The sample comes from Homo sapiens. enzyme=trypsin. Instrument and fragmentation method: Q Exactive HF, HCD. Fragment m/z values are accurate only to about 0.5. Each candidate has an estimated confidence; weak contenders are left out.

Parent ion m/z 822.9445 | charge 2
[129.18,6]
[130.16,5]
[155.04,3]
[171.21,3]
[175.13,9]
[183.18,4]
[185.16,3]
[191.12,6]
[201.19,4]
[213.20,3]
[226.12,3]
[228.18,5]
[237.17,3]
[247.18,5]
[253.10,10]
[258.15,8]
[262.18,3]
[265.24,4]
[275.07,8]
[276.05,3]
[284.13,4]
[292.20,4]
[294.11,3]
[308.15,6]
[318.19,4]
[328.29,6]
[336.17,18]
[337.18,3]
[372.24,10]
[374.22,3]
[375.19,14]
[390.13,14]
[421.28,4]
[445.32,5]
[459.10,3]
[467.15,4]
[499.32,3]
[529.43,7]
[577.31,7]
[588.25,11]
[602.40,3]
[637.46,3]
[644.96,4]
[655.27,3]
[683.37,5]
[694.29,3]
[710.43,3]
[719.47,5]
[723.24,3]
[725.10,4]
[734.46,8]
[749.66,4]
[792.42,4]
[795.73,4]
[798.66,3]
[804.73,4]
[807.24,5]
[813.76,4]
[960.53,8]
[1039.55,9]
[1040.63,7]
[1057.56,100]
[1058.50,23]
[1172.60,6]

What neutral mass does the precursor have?
1643.874 Da = 2 × (m/z − 1.00728).

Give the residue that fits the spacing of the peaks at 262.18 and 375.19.
A difference of 113.01 is observed; it matches leucine or isoleucine (L/I), residue mass 113.08.

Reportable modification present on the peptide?
No, none to report.

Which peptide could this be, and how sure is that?
VVHHDPPLLFDLSR (0.99)

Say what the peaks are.
171.21 a2, 175.13 y1, 262.18 y2, 308.15 a3, 318.19 b3-H2O, 336.17 b3, 375.19 y3, 445.32 a4, 588.25 b5, 655.27 y11²⁺, 960.53 y8, 1039.55 y9-H2O, 1057.56 y9, 1058.50 y9 13C, 1172.60 y10

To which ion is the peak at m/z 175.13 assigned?
m/z: 175.13 | Ion: y1 | Description: the last residue (R), charge 1+

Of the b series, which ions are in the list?
b3 and b5.